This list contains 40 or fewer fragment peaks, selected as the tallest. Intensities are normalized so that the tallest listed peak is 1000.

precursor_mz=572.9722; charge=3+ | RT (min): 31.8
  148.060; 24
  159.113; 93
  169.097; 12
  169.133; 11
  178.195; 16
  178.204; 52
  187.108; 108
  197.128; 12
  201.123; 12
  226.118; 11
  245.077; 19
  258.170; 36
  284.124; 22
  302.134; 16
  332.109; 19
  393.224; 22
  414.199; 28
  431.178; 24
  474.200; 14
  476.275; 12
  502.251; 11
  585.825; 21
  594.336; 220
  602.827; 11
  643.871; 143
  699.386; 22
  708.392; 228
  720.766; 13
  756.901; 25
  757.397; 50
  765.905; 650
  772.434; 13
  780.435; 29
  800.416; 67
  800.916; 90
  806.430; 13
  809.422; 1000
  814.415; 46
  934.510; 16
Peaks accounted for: 809.42 is y15^2 | 765.91 is y14^2 | 708.39 is y13^2 | 594.34 is y11^2 | 643.87 is y12^2 | 187.11 is b2 | 159.11 is a2 | 800.92 is y15-H2O^2 M+1 | 800.42 is y15-H2O^2 | 757.40 is y14-NH3^2 | 780.44 is y7 | 414.20 is y4 | 756.90 is y14-H2O^2 | 431.18 is b4 | 699.39 is y13-H2O^2 | 284.12 is b3-H2O | 585.83 is y11-NH3^2 | 332.11 is internal-SDE | 245.08 is internal-DE | 934.51 is y9 | 302.13 is b3 | 806.43 is b15^2 | 197.13 is internal-VP | 169.10 is b2-H2O | 169.13 is internal-VP-CO
Rank 1: VSDEVPRGPPIRPPNS
Conf.: very strong
Also possible: none
Modified residues: none
Calculated mass: 1715.8955 Da
Mass error: -0.4 ppm
Intensity explained: 91%
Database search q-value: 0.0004
Source protein: Uncharacterized protein (LOC112275091, A0A2K1IN77)
Protein's organism: Physcomitrium patens
Observed mass: 1715.895 Da
Stretches of unproven order: P6-R7, G8-P9, P10-R12, P13-N15

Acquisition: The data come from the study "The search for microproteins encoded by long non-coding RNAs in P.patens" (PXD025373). The sample was sourced from Physcomitrium patens. Peptidomic mass spectrometry of the moss Physcomitrella patens was used to validate translation of small open reading frames predicted in long non-coding RNAs. Conditions of this sample: material: gametophore; extract: endogenous peptides. Data were acquired on peptides that had not been treated with a protease. Acquisition: HCD on Q Exactive HF.